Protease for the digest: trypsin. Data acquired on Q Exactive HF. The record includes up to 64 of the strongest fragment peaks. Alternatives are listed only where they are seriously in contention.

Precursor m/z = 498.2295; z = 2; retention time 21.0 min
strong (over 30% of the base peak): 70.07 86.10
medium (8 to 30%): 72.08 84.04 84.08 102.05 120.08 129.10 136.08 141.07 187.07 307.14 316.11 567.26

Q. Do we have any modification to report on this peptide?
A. Yep: carbamidomethylation on C7.

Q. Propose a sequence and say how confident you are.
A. ADELPYC(cam)K - very high, 99%

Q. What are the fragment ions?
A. imm(L/I) = 86.10 | imm(P) = 70.07 | b2 = 187.07 | y2 = 307.14 | y4 = 567.26 | imm(K-NH3) = 84.08 | imm(Y) = 136.08 | imm(E-H2O) = 84.04 | y1-H2O = 129.10 | imm(E) = 102.05 | b3 = 316.11